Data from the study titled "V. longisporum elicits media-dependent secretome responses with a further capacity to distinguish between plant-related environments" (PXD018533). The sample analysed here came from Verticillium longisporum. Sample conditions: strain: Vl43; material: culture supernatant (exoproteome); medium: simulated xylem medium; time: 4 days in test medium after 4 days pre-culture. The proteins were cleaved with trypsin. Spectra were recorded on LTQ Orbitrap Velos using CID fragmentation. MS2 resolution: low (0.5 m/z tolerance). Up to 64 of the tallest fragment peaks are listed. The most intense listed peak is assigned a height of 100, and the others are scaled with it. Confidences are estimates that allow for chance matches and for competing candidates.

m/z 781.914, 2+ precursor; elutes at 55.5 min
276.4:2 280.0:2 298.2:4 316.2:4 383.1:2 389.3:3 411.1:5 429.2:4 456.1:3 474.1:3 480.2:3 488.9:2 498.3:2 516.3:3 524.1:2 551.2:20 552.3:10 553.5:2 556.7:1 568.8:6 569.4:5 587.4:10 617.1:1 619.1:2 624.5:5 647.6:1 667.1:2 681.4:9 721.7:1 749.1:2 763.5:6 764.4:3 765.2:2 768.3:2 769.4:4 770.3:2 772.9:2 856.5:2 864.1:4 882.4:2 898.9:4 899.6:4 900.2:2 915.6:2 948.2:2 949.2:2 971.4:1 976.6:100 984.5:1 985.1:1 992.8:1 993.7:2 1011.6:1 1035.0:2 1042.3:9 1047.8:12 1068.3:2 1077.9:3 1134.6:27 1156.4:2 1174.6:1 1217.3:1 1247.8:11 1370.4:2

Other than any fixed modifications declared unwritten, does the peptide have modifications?
No reportable modification.

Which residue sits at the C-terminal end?
The residue is arginine (R).

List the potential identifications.
EWISAPVVEYITR
Reliability: firm
Other candidates: none in contention

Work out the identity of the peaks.
y8 at 976.6, y10 at 1134.6, y9 at 1047.8, y11 at 1247.8, b5 at 587.4, y4 at 552.3, y5 at 681.4, y6-NH3 at 763.5, b5-H2O at 569.4, b3-H2O at 411.1, y11^2 at 624.5, b3 at 429.2, b2-H2O at 298.2, b2 at 316.2, b4 at 516.3, y3 at 389.3, y6-NH3 M+1 at 764.4, b9-H2O at 993.7, y8^2 at 488.9, b4-H2O at 498.3, y4 M+1 at 553.5, b10 at 1174.6, b9 at 1011.6

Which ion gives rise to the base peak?
Peak at m/z 976.6, assigned y8: the last 8 residues (PVVEYITR), charge 1+.

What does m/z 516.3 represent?
At m/z 516.3: b4, corresponding to the first 4 residues (EWIS), charge 1+.